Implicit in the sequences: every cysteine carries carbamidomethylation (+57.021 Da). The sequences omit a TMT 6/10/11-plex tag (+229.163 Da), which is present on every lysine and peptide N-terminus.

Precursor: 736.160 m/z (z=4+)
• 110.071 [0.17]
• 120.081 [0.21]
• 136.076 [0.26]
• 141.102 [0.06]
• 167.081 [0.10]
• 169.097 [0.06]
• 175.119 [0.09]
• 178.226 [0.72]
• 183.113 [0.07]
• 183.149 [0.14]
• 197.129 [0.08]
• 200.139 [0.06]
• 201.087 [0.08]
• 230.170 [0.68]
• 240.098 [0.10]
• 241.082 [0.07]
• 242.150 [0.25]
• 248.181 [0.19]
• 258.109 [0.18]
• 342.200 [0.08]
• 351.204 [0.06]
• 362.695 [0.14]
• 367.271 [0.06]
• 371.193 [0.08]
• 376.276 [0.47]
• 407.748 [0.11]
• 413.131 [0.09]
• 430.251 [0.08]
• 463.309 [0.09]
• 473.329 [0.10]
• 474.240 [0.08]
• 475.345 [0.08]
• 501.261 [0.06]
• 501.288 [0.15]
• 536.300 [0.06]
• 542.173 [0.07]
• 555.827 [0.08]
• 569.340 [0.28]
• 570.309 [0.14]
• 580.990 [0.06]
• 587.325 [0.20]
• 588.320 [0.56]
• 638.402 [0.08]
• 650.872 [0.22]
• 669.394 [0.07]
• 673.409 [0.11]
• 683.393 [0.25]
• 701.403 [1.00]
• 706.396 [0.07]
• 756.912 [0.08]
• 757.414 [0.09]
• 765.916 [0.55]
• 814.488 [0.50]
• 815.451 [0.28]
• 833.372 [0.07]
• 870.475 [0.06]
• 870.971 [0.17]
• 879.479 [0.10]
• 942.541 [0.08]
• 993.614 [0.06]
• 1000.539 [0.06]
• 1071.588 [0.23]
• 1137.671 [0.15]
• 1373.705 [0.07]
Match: EAASILQELQVETYGSMEKK (prob. 99%)
Modifications: only the fixed ones
Bonds covered: 15 of 19
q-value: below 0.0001
Protein's organism: Mus musculus
Order taken from the database: E1-A2, E12-T13, G15-S16, M17-E18
Annotated peaks:
m/z 701.403: b5
m/z 230.170: tag ion
m/z 588.320: b4
m/z 765.916: y9^2
m/z 814.488: b6
m/z 376.276: y1
m/z 569.340: y6^2
m/z 815.451: y10^2
m/z 136.076: Y immonium
m/z 242.150: int LQ
m/z 683.393: b5-H2O
m/z 1071.588: b8
m/z 650.872: y7^2
m/z 258.109: int QE
m/z 870.971: y11-NH3^2
m/z 1137.671: y6
m/z 501.288: b3
m/z 570.309: b4-H2O
m/z 673.409: a5
m/z 879.479: y11^2
m/z 240.098: int QE-H2O
m/z 757.414: y9-H2O^2 M+1
m/z 430.251: b2
m/z 756.912: y9-H2O^2
m/z 371.193: int LQE
m/z 942.541: b7
m/z 367.271: y2^2
m/z 993.614: y4
m/z 1000.539: y13^2
m/z 870.475: y11-H2O^2

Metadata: Biological source: Mus musculus. Conditions of this sample: strain: mouse embryonic fibroblasts; material: cells; medium: 25 mM glucose medium; extract: Fe-NTA phosphopeptide enrichment; mixed genotypes: IRE1 knockout and IRE1 knockout with IRE1-HA re-expression. Proteolysis: trypsin. Instrument: Orbitrap Fusion Lumos (fragmentation by HCD).